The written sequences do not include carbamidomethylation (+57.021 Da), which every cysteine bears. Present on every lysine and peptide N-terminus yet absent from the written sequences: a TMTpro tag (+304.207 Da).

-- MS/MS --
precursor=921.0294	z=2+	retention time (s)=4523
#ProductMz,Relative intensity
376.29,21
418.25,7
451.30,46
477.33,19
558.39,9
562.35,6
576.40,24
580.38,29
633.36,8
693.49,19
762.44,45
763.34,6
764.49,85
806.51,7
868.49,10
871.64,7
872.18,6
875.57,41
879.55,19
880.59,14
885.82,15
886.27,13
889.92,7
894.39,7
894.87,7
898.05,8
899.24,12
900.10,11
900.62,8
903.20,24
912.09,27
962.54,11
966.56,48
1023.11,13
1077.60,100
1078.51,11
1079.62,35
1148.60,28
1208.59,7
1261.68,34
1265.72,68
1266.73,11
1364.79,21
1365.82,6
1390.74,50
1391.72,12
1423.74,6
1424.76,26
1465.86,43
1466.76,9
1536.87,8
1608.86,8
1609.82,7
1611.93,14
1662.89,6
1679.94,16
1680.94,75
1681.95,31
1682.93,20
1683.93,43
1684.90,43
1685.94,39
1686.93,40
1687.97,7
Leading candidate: ATVGEISDALEK - almost certain
Mods: only the fixed ones
Matched intensity: 62%
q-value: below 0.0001
Peak labels:
ion	m/z
b8	1077.60
y4	764.49
y9	1265.72
b11	1390.74
y6	966.56
y1	451.30
b5	762.44
y11	1465.86
b6	875.57
y7	1079.62
b10	1261.68
y2	580.38
b9	1148.60
precursor-18(2+)	912.09
b3	576.40
y10	1364.79
b1	376.29
y3	693.49
b2	477.33
y5	879.55
y5+i	880.59
b11+i	1391.72
b7	962.54
b8+i	1078.51
y9+i	1266.73
b3-18	558.39
y11+i	1466.76
b4	633.36
y8	1208.59
y2-18	562.35
y10+i	1365.82
b5+i	763.34

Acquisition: Sampled organism(s): Streptomyces formicae. The sample: material: whole-cell biomass; medium: SFM agar; time: 5 days growth. Digest: trypsin. These are CID spectra acquired on Orbitrap Eclipse. Fragments were measured at unit resolution, so match them within 0.5 m/z.